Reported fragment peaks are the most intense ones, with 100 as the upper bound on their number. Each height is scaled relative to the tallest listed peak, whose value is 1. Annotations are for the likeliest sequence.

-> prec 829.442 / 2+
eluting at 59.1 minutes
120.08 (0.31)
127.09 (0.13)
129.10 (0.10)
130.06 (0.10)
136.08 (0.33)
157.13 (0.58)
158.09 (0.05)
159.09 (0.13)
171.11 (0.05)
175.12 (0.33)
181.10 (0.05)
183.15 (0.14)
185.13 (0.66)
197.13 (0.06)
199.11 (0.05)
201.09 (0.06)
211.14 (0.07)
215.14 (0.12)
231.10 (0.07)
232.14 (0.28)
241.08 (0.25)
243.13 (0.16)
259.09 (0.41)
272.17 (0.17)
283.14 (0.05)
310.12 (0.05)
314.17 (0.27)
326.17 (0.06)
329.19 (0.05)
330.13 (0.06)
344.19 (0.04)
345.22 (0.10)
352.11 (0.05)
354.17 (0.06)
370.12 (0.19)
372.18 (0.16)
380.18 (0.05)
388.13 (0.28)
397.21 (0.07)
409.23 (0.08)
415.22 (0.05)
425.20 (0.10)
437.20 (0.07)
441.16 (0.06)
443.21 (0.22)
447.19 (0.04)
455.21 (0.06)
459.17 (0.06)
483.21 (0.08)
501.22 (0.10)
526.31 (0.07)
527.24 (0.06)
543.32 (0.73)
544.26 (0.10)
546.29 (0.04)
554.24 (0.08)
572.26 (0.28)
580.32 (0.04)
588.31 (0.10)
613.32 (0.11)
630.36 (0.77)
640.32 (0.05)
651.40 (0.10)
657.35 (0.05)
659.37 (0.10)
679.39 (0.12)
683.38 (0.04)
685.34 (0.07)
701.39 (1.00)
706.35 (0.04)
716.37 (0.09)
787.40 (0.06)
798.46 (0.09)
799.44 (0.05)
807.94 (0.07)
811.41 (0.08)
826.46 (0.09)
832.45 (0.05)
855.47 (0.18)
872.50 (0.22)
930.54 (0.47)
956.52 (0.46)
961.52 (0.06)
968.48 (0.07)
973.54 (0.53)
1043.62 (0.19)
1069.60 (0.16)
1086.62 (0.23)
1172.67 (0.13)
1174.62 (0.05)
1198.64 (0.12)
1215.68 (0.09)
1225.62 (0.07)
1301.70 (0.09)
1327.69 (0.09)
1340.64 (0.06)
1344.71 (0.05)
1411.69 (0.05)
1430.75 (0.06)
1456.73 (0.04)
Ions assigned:
y1 +R: 175.12
y2 +G: 232.14
y3 +L: 345.22
y5 +PT: 543.32
y6 +S: 630.36
y7 +A: 701.39
y8 +K(carb): 872.50
y9 +T: 973.54
y10 +I: 1086.62
y11 +E: 1215.68
y12 +E: 1344.71
b2 +AL: 185.13
b3 +E: 314.17
b4 +E: 443.21
b5 +E: 572.26
b6 +I: 685.34
y1-NH3: 158.09
y7-H2O: 683.38
y8-NH3: 855.47
y9-NH3: 956.52
y10-NH3: 1069.60
y11-NH3: 1198.64
y12-NH3: 1327.69
y13-NH3: 1456.73
b4-H2O: 425.20
b5-H2O: 554.24
a2: 157.13
a4: 415.22
a6: 657.35
internal-LG: 171.11
internal-PT-H2O: 181.10
internal-IT-H2O: 197.13
internal-PT: 199.11
internal-IT: 215.14
internal-EE-CO: 231.10
internal-EE-H2O: 241.08
internal-LE: 243.13
internal-EE: 259.09
internal-LEE-H2O: 354.17
internal-EEE-H2O: 370.12
internal-LEE: 372.18
internal-EEE: 388.13
internal-LEEE: 501.22
ID: ALEEEITK(carb)ASPTLGR
Match confidence: probable, 90%
Alternative assignments: n/a
Matched intensity: 65%
Taxon: Salpingoeca rosetta
Precursor neutral mass: 1656.869 Da

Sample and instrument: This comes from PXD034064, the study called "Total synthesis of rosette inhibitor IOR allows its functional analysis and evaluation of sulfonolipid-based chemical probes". The enzyme used for digestion was trypsin.